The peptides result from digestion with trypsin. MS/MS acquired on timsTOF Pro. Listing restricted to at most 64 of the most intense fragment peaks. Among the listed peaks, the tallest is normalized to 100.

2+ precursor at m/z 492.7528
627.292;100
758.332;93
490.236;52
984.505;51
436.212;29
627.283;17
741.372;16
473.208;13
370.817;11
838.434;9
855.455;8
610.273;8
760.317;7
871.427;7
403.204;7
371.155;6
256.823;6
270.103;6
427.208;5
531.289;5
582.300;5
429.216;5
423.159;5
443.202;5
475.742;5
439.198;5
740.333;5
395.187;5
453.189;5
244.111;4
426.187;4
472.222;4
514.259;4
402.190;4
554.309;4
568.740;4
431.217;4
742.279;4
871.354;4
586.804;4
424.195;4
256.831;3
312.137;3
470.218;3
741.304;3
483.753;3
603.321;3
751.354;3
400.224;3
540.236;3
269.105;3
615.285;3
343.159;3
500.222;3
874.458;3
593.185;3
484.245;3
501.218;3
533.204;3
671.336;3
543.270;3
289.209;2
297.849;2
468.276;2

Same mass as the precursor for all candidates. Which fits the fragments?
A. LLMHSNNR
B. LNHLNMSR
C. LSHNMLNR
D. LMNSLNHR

A fits best. The number of matched b and y ions is 7 for A, 2 for B, 2 for C and 2 for D.

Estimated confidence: confident, 99%
Fragment assignments:
627.292	y5
758.332	y6
490.236	y4
984.505	p
436.212	y7²⁺
473.208	y4-NH3
610.273	y5-NH3
871.427	y7
403.204	y3
371.155	y6-NH3²⁺
427.208	y7-H2O²⁺
582.300	b5
740.333	y6-H2O
472.222	y4-H2O
554.309	a5
741.304	y6-NH3
483.753	p-H2O²⁺
269.105	MH internal
484.245	p-NH3²⁺